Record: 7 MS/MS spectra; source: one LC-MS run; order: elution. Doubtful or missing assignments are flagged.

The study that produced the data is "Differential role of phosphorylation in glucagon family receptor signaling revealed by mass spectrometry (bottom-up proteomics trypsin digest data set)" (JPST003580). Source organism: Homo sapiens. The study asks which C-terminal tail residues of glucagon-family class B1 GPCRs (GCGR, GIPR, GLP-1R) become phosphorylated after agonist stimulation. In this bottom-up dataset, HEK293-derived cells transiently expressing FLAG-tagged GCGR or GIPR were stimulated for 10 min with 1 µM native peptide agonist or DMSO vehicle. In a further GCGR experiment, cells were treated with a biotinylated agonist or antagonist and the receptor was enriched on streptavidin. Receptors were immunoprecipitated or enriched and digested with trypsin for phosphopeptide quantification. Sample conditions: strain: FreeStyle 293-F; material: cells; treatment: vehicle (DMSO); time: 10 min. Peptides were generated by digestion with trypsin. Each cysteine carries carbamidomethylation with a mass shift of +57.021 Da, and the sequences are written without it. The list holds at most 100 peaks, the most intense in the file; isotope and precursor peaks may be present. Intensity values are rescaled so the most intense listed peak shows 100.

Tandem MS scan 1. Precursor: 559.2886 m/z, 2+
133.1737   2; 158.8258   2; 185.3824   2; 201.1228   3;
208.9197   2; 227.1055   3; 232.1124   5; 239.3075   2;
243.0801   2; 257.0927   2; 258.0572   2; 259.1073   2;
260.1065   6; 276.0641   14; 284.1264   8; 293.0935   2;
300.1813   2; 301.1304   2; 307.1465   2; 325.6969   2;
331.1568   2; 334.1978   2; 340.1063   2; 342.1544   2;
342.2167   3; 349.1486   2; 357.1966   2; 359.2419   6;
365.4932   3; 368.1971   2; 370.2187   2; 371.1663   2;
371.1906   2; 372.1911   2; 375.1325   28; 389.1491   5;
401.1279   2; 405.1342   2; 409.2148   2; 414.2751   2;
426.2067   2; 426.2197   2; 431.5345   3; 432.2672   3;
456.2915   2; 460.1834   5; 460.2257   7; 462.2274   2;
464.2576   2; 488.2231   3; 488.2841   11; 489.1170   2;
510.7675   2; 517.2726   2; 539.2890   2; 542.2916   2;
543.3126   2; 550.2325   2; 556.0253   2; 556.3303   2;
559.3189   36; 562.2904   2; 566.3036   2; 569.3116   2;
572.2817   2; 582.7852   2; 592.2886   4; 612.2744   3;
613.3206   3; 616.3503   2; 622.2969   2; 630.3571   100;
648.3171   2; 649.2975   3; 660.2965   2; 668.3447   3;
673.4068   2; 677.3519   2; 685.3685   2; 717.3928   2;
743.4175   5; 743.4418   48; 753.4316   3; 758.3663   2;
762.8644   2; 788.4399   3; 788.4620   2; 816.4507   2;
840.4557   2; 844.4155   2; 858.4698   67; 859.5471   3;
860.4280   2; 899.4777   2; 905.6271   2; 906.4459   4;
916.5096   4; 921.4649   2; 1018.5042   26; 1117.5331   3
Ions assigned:
m/z 359.2419: y3 +LAR
m/z 488.2841: y4 +E
m/z 630.3571: y6 +AA
m/z 743.4418: y7 +I
m/z 858.4698: y8 +D
m/z 1018.5042: y9 +C
m/z 260.1065: b2 +VC
m/z 375.1325: b3 +D
m/z 488.2231: b4 +I
m/z 342.2167: y3-NH3
m/z 542.2916: y5-NH3
m/z 840.4557: y8-H2O
m/z 612.2744: b6-H2O
m/z 232.1124: a2
m/z 460.2257: a4
m/z 276.0641: internal-CD
m/z 371.1906: internal-DIAA
m/z 389.1491: internal-CDI
m/z 460.1834: internal-CDIA
Match: VCDIAAELAR - very high, 99%
Molecular formula: C46H80N14O16S; Theoretical neutral mass: 1116.5597 Da; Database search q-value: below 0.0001; Protein match: Importin-5 (IPO5, O00410); Taxon: Homo sapiens; Measured neutral mass: 1116.563 Da; Residues the ladder does not order: L8-R10

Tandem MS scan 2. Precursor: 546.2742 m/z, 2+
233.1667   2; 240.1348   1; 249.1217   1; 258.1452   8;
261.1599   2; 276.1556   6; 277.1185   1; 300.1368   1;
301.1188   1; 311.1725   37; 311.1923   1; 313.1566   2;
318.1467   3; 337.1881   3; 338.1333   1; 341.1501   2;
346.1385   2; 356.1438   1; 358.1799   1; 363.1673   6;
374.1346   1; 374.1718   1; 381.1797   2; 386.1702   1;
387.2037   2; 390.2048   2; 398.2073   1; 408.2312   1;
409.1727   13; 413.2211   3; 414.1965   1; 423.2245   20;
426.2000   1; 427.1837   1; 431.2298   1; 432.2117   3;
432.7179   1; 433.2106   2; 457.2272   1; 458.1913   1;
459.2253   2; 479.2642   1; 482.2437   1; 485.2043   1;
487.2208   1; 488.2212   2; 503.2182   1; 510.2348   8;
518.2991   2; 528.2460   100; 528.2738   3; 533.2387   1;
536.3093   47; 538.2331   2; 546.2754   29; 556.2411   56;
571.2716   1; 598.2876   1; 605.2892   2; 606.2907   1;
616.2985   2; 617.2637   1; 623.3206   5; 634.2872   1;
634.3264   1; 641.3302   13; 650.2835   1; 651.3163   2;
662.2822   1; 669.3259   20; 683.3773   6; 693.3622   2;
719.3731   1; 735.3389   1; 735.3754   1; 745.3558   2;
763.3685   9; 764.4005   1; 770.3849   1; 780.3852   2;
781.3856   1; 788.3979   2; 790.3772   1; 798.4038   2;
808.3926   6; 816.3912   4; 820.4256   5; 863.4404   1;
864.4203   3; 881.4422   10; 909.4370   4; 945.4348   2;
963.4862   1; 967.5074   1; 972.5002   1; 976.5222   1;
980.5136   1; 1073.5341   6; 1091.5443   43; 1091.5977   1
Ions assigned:
m/z 276.1556: y2 +EK
m/z 423.2245: y3 +F
m/z 536.3093: y4 +L
m/z 556.2411: b5
m/z 669.3259: b6 +L
m/z 816.3912: b7 +F
m/z 945.4348: b8 +E
m/z 258.1452: y2-H2O
m/z 518.2991: y4-H2O
m/z 538.2331: b5-H2O
m/z 651.3163: b6-H2O
m/z 528.2460: a5
m/z 641.3302: a6
m/z 788.3979: a7
m/z 546.2754: prec²⁺
m/z 1091.5443: prec
m/z 390.2048: internal-LFE
Match: SPEQNLFEK - high, 85%; or another sequence or form - very low, 15%
Molecular formula: C48H74N12O17; Theoretical neutral mass: 1090.5295 Da; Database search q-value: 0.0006; Protein match: Pannexin-2 (PANX2, Q96RD6); Taxon: Homo sapiens; Measured neutral mass: 1090.534 Da; Residues the ladder does not order: S1-N5

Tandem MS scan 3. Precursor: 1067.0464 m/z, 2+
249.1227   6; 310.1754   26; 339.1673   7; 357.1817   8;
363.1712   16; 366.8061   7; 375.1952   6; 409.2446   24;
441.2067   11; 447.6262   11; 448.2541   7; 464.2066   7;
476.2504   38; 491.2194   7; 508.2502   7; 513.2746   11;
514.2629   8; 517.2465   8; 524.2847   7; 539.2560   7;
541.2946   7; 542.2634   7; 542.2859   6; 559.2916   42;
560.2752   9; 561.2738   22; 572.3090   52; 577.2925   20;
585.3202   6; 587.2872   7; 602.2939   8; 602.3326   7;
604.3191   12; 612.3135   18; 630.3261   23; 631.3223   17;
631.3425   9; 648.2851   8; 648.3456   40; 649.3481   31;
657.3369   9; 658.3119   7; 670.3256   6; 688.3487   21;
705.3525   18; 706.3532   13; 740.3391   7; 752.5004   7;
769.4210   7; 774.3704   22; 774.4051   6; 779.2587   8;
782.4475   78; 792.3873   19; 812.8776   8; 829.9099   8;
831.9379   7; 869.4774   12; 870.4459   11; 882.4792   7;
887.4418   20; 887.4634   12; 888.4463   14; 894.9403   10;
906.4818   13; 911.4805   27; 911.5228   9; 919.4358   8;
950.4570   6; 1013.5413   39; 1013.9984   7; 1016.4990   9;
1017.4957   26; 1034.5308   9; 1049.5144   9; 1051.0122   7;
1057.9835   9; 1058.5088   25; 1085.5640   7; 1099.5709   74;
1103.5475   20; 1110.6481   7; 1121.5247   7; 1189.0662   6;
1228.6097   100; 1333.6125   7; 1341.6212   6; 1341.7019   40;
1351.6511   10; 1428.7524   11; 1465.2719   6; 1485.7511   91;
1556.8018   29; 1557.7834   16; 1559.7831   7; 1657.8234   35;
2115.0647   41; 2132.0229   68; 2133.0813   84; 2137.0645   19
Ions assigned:
m/z 310.1754: y2 +YK
m/z 409.2446: y3 +V
m/z 572.3090: y4 +Y
m/z 782.4475: y6 +PI
m/z 911.4805: y7 +E
m/z 1099.5709: y9 +ST
m/z 1228.6097: y10 +E
m/z 1341.7019: y11 +L
m/z 1428.7524: y12 +S
m/z 1485.7511: y13 +G
m/z 1556.8018: y14 +A
m/z 1657.8234: y15 +T
m/z 1016.4990: y18²⁺ +FNL
m/z 249.1227: b2 +TF
m/z 363.1712: b3 +N
m/z 476.2504: b4 +L
m/z 577.2925: b5 +T
m/z 648.3456: b6 +A
m/z 705.3525: b7 +G
m/z 792.3873: b8 +S
m/z 1034.5308: b10 +LE
m/z 1351.6511: b13 +STE
m/z 559.2916: b5-H2O
m/z 560.2752: b5-NH3
m/z 630.3261: b6-H2O
m/z 774.3704: b8-H2O
m/z 887.4634: b9-H2O
m/z 1017.4957: b10-NH3
m/z 1103.5475: b11-H2O
m/z 1333.6125: b13-H2O
m/z 448.2541: a4
m/z 1058.5088: prec-NH3²⁺
m/z 2133.0813: prec
m/z 649.3481: b6 13C
m/z 706.3532: b7 13C
Match: TFNLTAGSLESTEPIYVYK - very high, 99%
Molecular formula: C98H149N21O32; Theoretical neutral mass: 2132.0678 Da; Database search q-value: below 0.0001; Protein match: Pyridoxal-dependent decarboxylase domain-containing protein 1 (PDXDC1, Q6P996); Taxon: Homo sapiens; Measured neutral mass: 2132.078 Da; Residues the ladder does not order: S11-T12, P14-I15, Y18-K19

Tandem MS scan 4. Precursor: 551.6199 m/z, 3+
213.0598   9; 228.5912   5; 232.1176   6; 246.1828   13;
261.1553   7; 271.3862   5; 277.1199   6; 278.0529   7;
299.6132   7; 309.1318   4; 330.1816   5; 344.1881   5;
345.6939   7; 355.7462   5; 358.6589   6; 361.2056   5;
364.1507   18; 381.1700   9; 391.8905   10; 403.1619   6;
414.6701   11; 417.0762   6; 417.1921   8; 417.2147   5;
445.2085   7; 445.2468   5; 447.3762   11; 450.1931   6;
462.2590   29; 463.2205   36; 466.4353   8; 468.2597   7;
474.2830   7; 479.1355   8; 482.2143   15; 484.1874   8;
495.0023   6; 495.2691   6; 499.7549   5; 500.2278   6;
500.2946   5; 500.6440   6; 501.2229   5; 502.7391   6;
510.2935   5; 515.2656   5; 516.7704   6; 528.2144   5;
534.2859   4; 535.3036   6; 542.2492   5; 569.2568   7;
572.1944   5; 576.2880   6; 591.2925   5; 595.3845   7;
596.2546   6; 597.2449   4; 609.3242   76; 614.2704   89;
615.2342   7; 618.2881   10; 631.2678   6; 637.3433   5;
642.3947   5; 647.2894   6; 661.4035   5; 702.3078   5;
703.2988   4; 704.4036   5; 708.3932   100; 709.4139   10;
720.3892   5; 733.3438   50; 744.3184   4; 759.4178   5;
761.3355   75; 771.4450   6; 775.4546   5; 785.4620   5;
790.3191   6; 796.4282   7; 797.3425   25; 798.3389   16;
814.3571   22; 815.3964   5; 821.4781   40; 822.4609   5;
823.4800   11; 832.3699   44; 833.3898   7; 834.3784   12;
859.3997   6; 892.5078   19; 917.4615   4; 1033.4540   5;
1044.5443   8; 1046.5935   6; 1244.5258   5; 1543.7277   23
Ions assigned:
m/z 246.1828: y2 +VK
m/z 609.3242: y5 +SFE
m/z 708.3932: y6 +V
m/z 821.4781: y7 +L
m/z 832.3699: b8
m/z 1044.5443: b10 +LV
m/z 345.6939: y6-H2O²⁺
m/z 814.3571: b8-H2O
m/z 364.1507: internal-SFE
m/z 445.2468: internal-PYAL
m/z 463.2205: internal-VSFE
Match: NDPYALASLVSFEVK - moderate, 75%; or NDPYALSALVSFEVK - very low, 10%
These differ by one swap of neighbours.
Measured neutral mass: 1651.838 Da

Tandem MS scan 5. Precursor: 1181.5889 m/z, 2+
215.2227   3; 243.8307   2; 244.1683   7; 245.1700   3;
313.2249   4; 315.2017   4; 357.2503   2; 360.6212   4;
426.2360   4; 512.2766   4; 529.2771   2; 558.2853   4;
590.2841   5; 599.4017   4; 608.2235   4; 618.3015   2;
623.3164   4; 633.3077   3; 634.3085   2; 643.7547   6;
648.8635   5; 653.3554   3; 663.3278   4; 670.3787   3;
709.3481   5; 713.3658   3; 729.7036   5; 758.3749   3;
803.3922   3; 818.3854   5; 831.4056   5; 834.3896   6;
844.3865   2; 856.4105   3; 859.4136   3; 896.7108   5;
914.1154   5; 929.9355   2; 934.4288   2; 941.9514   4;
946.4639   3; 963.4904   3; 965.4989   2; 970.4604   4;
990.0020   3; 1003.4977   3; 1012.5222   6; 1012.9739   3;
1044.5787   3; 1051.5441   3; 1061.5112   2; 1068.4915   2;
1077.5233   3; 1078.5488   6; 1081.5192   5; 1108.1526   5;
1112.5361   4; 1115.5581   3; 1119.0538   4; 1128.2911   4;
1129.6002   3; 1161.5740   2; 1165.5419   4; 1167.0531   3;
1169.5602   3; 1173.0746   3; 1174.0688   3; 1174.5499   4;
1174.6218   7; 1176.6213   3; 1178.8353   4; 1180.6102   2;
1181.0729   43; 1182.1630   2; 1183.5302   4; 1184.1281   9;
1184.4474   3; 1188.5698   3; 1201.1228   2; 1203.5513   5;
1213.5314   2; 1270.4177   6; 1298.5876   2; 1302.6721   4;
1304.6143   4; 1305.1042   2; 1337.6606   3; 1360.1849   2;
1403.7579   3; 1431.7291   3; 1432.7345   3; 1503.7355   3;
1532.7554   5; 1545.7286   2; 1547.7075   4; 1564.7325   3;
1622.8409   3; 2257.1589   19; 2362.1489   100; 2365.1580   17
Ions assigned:
m/z 244.1683: y2 +PK
m/z 357.2503: y3 +L
m/z 1174.6218: y10
m/z 1302.6721: y11 +Q
m/z 1431.7291: y12 +E
m/z 1532.7554: y13 +T
m/z 670.3787: b6
m/z 1188.5698: b10
m/z 758.3749: y13-NH3²⁺
m/z 1115.5581: y19-H2O²⁺
m/z 653.3554: b6-NH3
m/z 1545.7286: b13-NH3
m/z 313.2249: a3
m/z 1173.0746: prec-NH3²⁺
m/z 245.1700: y2 13C
m/z 1432.7345: y12 13C
Match: NLITDICTEQCTLSDQLLPK - high, 90%
Molecular formula: C99H168N26O36S2; Theoretical neutral mass: 2361.1556 Da; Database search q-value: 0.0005; Protein match: Nck-associated protein 1 (NCKAP1, Q9Y2A7); Taxon: Homo sapiens; Measured neutral mass: 2361.163 Da; Residues the ladder does not order: N1-I6, C11-L17, P19-K20

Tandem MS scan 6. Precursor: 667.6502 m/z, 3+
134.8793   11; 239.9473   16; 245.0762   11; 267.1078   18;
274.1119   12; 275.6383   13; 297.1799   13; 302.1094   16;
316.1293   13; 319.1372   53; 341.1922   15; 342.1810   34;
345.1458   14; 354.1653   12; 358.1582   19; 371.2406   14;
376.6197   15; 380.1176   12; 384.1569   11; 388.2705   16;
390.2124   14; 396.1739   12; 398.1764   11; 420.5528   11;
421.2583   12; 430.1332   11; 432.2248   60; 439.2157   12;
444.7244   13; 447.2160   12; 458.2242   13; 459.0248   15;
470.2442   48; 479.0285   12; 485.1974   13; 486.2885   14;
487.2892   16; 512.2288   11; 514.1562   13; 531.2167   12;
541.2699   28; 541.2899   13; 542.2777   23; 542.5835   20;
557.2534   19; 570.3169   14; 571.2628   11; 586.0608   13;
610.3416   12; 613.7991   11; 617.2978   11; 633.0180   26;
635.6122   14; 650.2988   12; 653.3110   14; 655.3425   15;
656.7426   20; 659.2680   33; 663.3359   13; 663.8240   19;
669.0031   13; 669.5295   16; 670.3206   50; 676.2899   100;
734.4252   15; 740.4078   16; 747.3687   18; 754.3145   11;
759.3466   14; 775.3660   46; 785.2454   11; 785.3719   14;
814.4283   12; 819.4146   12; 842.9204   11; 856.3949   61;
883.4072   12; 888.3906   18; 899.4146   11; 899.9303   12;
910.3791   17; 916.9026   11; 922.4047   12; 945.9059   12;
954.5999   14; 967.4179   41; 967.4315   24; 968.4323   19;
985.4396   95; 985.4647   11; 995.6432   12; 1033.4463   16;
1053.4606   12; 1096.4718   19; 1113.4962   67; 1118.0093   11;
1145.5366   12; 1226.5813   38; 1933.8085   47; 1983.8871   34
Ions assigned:
m/z 775.3660: y6
m/z 444.7244: y7²⁺ +I
m/z 856.3949: b7
m/z 985.4396: b8 +E
m/z 1113.4962: b9 +Q
m/z 557.2534: b9²⁺
m/z 1226.5813: b10 +I
m/z 613.7991: b10²⁺
m/z 967.4179: b8-H2O
m/z 1096.4718: b9-NH3
Match: ELSEIM(+15.99)HEQICPLEEK - moderate, 75%; or another sequence or form - very low, 25%
Measured neutral mass: 1999.929 Da

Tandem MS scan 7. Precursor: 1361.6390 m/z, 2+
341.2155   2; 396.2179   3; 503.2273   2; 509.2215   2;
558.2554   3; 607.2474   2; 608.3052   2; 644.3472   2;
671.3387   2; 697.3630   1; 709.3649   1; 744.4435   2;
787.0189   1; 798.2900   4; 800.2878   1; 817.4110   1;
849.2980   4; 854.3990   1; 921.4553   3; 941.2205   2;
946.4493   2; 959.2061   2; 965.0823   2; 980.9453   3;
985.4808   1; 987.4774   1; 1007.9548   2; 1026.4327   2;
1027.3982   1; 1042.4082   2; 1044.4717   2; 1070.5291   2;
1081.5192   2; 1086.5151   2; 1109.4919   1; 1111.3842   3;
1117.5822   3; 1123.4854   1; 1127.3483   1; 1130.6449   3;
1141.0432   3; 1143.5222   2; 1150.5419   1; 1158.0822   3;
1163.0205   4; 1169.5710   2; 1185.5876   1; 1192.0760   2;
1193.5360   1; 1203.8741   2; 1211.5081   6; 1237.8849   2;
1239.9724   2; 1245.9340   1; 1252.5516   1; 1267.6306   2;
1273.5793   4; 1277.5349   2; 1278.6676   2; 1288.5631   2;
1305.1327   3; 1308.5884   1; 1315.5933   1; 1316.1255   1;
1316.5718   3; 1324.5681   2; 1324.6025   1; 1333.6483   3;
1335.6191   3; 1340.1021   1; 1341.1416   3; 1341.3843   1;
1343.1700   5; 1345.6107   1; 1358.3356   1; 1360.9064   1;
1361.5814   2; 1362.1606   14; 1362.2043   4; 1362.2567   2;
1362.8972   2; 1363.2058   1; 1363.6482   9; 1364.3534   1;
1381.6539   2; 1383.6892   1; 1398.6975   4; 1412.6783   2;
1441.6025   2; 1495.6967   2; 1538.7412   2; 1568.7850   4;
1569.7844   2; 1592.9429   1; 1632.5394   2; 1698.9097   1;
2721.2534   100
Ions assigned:
m/z 509.2215: y4
m/z 798.2900: y6 +CE
m/z 1211.5081: y9 +WNI
m/z 1324.5681: y10 +L
m/z 558.2554: b5
m/z 671.3387: b6 +I
m/z 985.4808: b9 +ANE
m/z 1086.5151: b10 +T
m/z 1185.5876: b11 +V
m/z 1398.6975: b13 +NV
m/z 1381.6539: b13-NH3
Match: NSIENIANETVNVLWNICECSSR - high, 90%
Molecular formula: C112H180N34O41S2; Theoretical neutral mass: 2721.2487 Da; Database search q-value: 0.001; Protein match: HEAT repeat-containing protein 3 (HEATR3, Q7Z4Q2); Taxon: Homo sapiens; Measured neutral mass: 2721.263 Da; Residues the ladder does not order: N1-N5, A7-E9, N12-V13, W15-I17, C18-E19, C20-R23